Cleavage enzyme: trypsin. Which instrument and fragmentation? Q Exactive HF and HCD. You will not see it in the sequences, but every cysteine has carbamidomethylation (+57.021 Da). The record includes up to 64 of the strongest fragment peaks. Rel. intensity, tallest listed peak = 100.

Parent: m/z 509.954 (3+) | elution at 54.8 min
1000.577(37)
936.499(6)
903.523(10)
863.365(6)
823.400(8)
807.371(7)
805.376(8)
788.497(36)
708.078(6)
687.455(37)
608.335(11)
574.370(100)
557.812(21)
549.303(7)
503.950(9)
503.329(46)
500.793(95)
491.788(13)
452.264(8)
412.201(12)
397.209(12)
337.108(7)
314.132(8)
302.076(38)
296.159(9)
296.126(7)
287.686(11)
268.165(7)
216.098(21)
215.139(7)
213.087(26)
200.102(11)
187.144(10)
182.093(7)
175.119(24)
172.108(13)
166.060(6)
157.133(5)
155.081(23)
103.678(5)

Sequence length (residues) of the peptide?
Its length is 14 residues.

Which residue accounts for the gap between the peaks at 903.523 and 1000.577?
The gap is 97.054, which matches proline (P), residue mass 97.053.

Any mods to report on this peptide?
None to report.

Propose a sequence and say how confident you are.
QAITNPDTIASIKR (secure, 99%)

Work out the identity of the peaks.
y5 at 574.37, y9++ at 500.79, y4 at 503.33, y9 at 1000.58, y6 at 687.46, y7 at 788.50, internal PD at 213.09, y1 at 175.12, y10++ at 557.81, internal TN at 216.10, y9-H2O++ at 491.79, a2 at 172.11, b4-NH3 at 397.21, y11++ at 608.34, b2 at 200.10, y5++ at 287.69, internal IT-CO at 187.14, y8 at 903.52, b3-NH3 at 296.16, prec-H2O+++ at 503.95, b8-H2O at 823.40, internal PDT at 314.13, y8++ at 452.26, b2-H2O at 182.09, internal IT at 215.14, y10-NH3++ at 549.30

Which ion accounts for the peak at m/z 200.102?
The peak at m/z 200.102 is assigned to b2, which represents the first 2 residues (QA), charge 1+.

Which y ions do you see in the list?
y1, y4, y5, y6, y7, y8, y9, y10 and y11.